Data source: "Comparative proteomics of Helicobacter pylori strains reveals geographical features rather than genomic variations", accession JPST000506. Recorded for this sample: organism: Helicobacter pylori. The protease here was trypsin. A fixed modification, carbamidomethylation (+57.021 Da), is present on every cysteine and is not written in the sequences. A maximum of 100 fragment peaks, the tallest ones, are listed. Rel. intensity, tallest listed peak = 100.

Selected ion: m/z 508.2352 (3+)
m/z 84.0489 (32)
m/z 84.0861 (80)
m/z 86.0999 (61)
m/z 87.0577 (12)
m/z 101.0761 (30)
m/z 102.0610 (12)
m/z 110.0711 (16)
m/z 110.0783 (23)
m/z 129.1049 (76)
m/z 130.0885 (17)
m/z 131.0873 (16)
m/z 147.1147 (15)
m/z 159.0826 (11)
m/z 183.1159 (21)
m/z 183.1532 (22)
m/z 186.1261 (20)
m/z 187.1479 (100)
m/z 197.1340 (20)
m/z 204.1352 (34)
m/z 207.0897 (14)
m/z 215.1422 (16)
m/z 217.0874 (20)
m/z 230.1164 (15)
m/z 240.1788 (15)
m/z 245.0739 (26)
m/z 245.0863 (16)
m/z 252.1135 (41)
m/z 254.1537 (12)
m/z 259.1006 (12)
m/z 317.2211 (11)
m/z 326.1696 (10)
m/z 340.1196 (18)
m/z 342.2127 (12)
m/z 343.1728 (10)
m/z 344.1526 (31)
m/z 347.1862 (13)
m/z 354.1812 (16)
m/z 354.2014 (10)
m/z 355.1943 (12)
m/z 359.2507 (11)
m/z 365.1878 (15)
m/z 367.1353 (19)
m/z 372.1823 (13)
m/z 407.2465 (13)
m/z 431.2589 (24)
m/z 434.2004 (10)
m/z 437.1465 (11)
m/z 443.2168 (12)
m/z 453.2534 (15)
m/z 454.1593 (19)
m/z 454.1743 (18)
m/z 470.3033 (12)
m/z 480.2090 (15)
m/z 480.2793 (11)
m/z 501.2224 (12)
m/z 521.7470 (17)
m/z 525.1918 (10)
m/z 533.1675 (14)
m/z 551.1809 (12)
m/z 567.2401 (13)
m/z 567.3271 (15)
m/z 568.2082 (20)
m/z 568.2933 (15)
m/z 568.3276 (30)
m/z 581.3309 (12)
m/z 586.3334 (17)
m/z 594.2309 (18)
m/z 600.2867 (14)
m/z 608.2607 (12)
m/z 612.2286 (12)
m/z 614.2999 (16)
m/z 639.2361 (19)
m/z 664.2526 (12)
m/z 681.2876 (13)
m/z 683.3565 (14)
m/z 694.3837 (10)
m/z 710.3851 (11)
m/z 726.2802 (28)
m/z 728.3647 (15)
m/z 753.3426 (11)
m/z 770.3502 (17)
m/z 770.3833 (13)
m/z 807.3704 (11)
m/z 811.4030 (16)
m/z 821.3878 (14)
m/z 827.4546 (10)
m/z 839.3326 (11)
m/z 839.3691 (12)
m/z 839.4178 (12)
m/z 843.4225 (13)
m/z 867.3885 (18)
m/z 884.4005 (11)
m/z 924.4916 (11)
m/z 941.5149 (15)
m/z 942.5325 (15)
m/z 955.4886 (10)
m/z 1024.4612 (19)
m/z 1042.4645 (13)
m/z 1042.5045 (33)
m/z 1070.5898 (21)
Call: DEVVVCGGVENMSK 0.90
PTMs: only the fixed ones | Monoisotopic mass: 1521.6803 Da | Error: +2.3 ppm | Matched intensity: 9% | Cleavages seen: 7 of 13 | Residues the ladder does not order: D1-E2, V5-C6, V9-N11, M12-S13
Matched peaks:
  130.0885 y1-NH3
  147.1147 y1
  217.0874 a2
  245.0739 b2
  344.1526 b3
  354.1812 y6(2+)
  365.1878 y3
  443.2168 b4
  821.3878 y8